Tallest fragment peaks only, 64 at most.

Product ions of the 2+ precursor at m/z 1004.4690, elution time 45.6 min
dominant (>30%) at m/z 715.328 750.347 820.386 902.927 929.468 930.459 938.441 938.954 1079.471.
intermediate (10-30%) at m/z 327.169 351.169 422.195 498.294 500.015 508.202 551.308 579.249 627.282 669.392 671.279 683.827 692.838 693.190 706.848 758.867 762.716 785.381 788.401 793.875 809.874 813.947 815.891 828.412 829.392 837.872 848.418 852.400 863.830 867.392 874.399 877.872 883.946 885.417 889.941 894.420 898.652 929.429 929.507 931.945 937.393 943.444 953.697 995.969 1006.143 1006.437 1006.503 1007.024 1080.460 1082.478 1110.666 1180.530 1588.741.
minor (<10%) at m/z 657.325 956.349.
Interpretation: TLKPDIC(cam)TPPSSSMAAFAN [fairly confident, 90%]
Mods: carbamidomethylation on C7; Formula: C86H138N22O29S2; Calculated monoisotopic mass: 2006.9441 Da; Matched intensity: 33%; Bonds covered: 7 of 18; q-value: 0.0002; Termini: one end was not made by the enzyme
Assignments: {"422.195": "y4", "683.827": "b13-H2O(2+)", "692.838": "b13(2+)", "793.875": "b15(2+)", "820.386": "b16-H2O(2+)", "828.412": "b7", "829.392": "b16(2+)", "894.420": "b17-NH3(2+)", "902.927": "b17(2+)", "929.429": "b18-H2O(2+)", "929.468": "b8", "938.441": "b18(2+)", "995.969": "precursor-NH3(2+)", "1079.471": "y11", "1180.530": "y12"}

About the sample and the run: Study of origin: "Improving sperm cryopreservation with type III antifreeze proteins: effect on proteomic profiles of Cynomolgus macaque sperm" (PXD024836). Sample conditions: organism: Macaca fascicularis; material: sperm. The protein sample was treated with trypsin for digestion. Mass spectrometer used: timsTOF Pro.